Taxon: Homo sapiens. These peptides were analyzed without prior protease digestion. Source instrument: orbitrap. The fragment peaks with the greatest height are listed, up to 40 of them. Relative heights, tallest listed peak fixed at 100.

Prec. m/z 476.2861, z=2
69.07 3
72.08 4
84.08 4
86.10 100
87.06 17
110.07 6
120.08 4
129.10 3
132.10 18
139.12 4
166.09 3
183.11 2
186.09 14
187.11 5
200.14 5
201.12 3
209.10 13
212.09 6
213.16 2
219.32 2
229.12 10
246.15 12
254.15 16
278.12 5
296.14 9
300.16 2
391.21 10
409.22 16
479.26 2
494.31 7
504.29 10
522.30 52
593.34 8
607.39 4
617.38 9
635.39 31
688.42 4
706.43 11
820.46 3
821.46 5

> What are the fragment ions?
86.10,imm(L/I)
87.06,imm(N)
110.07,imm(H)
132.10,y1+
183.11,internal SI-H2O
186.09,internal AN
201.12,internal SI
209.10,b2+
229.12,y2-NH3+
246.15,y2+
278.12,b3-H2O+
296.14,b3+
300.16,y3-NH3+
391.21,b4-H2O+
409.22,b4+
494.31,a5+
504.29,b5-H2O+
522.30,b5+
607.39,a6+
617.38,b6-H2O+
635.39,b6+
688.42,b7-H2O+
706.43,b7+
820.46,b8+

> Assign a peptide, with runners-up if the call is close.
AHSILIANI [0.99]

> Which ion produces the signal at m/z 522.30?
The peak at m/z 522.30 comes from b5+, that is, the first 5 residues (AHSIL), charge 1+.